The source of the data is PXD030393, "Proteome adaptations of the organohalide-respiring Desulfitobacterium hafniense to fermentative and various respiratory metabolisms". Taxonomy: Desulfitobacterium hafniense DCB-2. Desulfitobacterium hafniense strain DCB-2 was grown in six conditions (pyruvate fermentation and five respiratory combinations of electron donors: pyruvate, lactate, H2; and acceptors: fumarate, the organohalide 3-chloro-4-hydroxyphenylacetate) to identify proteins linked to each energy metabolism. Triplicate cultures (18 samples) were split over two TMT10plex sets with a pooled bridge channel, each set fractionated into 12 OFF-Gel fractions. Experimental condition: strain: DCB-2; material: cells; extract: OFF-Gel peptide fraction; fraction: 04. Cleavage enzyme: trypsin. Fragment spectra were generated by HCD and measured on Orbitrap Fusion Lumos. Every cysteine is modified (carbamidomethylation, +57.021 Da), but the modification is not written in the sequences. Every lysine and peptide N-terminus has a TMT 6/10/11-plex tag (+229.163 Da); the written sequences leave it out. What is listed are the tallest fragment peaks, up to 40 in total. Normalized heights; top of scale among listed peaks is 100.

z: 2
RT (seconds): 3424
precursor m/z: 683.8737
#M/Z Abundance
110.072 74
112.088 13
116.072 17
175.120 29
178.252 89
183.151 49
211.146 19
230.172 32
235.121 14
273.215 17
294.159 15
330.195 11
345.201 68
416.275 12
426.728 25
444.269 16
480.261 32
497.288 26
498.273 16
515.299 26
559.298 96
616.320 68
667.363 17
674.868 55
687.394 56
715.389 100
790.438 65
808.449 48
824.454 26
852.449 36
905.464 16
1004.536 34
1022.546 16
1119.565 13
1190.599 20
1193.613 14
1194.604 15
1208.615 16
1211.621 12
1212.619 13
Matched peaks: 175.120: y1 +R; 515.299: y4 +P[+15.9949]IN; 808.449: y7 +GVH; 1022.546: y9 +VD; 345.201: b1 +D; 444.269: b2 +V; 559.298: b3 +D; 616.320: b4 +G; 715.389: b5 +V; 852.449: b6 +H; 426.728: b6^2; 497.288: y4-H2O; 498.273: y4-NH3; 905.464: y8-H2O; 1004.536: y9-H2O; 416.275: a2; 687.394: a5; 824.454: a6; 674.868: parent-H2O^2; 294.159: internal GVH; 110.072: imm. H; 112.088: imm. R-NH3; 230.172: intact tag
Peptide matches:
- DVDGVHP[+15.9949]INR - 70%
- another sequence or form - 30%